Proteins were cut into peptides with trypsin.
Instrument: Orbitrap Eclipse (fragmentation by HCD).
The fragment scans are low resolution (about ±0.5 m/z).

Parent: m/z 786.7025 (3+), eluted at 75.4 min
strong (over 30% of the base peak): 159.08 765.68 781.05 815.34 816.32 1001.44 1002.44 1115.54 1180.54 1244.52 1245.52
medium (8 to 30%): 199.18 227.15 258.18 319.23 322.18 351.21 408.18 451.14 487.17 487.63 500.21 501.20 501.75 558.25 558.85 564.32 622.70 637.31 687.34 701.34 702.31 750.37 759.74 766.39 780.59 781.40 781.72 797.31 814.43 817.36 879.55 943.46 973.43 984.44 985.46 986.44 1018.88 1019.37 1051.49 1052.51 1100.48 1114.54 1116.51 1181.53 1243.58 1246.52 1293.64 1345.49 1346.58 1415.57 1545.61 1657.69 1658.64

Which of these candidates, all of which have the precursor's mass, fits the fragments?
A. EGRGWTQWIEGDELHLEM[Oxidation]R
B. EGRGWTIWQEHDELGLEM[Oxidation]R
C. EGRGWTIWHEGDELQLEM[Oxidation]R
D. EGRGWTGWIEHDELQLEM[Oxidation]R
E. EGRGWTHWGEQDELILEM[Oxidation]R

Chosen: A (EGRGWTQWIEGDELHLEM[Oxidation]R).

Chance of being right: 99%
Annotation: 159.08 imm. W, 322.18 y2, 351.21 y5++, 408.18 b7++ or y6++, 451.14 y3, 501.20 b8++, 564.32 y4, 622.70 y10++ or b10++, 687.34 b6, 701.34 y5, 702.31 y5 isotope, 781.05 parent-H2O+++, 797.31 b7-H2O or y6-NH3, 814.43 y6, 815.34 b7, 816.32 b7 isotope, 943.46 y7, 973.43 a8, 984.44 b8-NH3, 1001.44 b8, 1002.44 b8 isotope, 1019.37 b17++, 1114.54 b9, 1115.54 y9, 1116.51 y9 isotope, 1243.58 b10, 1244.52 y10, 1245.52 y10 isotope, 1415.57 b12, 1657.69 b14, 1658.64 b14 isotope